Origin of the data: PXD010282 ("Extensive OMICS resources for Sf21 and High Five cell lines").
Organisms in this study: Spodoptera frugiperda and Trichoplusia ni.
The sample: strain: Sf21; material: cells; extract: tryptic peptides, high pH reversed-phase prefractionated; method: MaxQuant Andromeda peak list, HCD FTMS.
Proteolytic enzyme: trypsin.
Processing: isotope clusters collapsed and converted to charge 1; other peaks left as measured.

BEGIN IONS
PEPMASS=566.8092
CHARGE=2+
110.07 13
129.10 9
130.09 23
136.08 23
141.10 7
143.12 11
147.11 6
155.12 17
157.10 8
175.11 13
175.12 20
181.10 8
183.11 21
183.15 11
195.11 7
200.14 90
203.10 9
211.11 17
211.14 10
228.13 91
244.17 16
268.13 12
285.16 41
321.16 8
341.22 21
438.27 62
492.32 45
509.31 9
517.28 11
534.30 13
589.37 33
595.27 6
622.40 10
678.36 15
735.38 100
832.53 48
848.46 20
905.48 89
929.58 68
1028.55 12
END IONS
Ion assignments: 175.12 = y1 +R; 534.30 = y4 +PVY; 678.36 = y6 +GS; 735.38 = y7 +G; 848.46 = y8 +I; 905.48 = y9 +G; 228.13 = b2 +NL; 285.16 = b3 +G; 321.16 = y2-17; 517.28 = y4-17; 211.11 = b2-17; 268.13 = b3-17; 200.14 = a2; 341.22 = int(LGIG); 136.08 = imm. Y
Candidate peptides: {"NLGIGGSPVYR": "99%"}
Modified residues: none; Molecular formula: C50H81N15O15; Precursor mass error: +0.2 ppm; Cleavages seen: 6 of 10; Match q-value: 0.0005; From protein: SFRICE_016638 (SFRICE_016638, A0A2H1W0B0); Position in protein: 560-570; Measured neutral mass: 1131.604 Da; Residues whose order the peaks leave open: N1-L2, G6-S7, P8-Y10